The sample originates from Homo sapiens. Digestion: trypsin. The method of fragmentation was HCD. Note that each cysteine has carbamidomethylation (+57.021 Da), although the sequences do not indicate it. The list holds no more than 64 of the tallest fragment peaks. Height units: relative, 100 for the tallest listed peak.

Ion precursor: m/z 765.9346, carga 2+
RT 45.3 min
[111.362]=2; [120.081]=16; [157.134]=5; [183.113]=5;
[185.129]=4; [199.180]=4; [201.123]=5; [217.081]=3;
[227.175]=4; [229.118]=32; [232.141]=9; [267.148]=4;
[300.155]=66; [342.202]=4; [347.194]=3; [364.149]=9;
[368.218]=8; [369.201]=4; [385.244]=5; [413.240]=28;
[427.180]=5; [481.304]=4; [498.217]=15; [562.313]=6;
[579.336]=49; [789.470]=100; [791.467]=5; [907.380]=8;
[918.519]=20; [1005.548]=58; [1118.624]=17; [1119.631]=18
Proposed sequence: LDALLSEPIPIHGR
Est. probability: 99%
Mods: none; Chemical formula: C69H115N19O20; Monoisotopic mass: 1529.8566 Da; Precursor error: -1.3 ppm; Share of listed intensity explained: 83%; Bonds covered: 9 of 13; Protein match: Terminal nucleotidyltransferase 5B (TENT5B, Q96A09); Protein positions: 60-73; Taxon: Homo sapiens; Stretches of unproven order: L1-D2, P8-I9, P10-I11, G13-R14
Fragment matches: 157.13 = internal AL-CO, 185.13 = internal AL, 199.18 = internal LL-CO, 201.12 = a2, 217.08 = internal SE, 227.18 = internal LL, 229.12 = b2, 232.14 = y2, 300.16 = b3, 369.20 = y3, 385.24 = a4, 413.24 = b4, 562.31 = y5-NH3, 579.34 = y5, 789.47 = y7, 918.52 = y8, 1005.55 = y9, 1118.62 = y10, 1119.63 = y10 isotope